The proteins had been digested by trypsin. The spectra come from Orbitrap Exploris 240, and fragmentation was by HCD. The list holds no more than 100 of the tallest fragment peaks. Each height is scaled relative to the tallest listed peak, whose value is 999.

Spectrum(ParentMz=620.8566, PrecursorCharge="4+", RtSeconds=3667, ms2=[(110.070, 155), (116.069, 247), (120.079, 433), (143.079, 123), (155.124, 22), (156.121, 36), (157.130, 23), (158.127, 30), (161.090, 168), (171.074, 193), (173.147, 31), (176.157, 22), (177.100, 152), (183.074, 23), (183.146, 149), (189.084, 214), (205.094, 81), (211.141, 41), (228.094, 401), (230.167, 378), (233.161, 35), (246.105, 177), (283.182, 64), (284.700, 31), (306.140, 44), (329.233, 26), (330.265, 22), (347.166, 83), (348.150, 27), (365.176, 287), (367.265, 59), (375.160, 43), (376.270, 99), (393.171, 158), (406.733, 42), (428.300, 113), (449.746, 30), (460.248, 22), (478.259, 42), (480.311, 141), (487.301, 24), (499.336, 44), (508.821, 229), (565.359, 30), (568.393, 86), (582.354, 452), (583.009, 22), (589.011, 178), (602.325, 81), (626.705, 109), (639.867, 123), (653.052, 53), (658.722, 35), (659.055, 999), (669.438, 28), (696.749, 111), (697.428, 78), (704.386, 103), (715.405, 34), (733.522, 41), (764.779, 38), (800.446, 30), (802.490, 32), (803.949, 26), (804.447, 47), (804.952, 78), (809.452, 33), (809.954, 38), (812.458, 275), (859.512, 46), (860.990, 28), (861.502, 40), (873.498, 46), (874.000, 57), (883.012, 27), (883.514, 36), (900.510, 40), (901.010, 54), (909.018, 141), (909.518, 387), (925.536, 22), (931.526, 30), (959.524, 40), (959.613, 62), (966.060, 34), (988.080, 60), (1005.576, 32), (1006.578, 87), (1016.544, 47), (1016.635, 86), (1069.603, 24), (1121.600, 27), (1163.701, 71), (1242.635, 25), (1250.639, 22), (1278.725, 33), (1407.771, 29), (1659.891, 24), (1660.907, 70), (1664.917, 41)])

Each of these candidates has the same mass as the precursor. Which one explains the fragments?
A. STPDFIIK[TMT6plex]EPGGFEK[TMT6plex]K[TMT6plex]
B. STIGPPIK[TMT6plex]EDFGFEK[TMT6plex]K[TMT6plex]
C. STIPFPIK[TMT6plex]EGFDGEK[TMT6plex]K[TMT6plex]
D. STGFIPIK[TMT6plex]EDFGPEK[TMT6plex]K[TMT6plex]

It is D, STGFIPIK[TMT6plex]EDFGPEK[TMT6plex]K[TMT6plex].

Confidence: 0.99
Fragment ions: 376.27 y1 | 733.52 y2 | 367.27 y2^2 | 959.61 y4 | 480.31 y4^2 | 1016.64 y5 | 508.82 y5^2 | 1163.70 y6 | 582.35 y6^2 | 1278.73 y7 | 639.87 y7^2 | 1407.77 y8 | 704.39 y8^2 | 883.01 y9^2 | 589.01 y9^3 | 626.71 y10^3 | 988.08 y11^2 | 659.06 y11^3 | 696.75 y12^3 | 764.78 y14^3 | 189.08 b2 | 246.11 b3 | 393.17 b4 | 874.00 y9-18^2 | 171.07 b2-18 | 228.09 b3-18 | 375.16 b4-18 | 161.09 a2 | 365.18 a4 | 177.10 internal GF-28 | 183.15 internal IP-28 | 205.09 internal GF | 211.14 internal IP | 306.14 internal TGF | 487.30 internal K[TMT6plex]E | 568.39 internal PIK[TMT6plex] | 602.33 internal K[TMT6plex]ED | 715.41 internal IK[TMT6plex]ED | 812.46 internal PIK[TMT6plex]ED | 959.52 internal PIK[TMT6plex]EDF | 120.08 imm F | 230.17 tag ion | 883.51 y9^2 isotope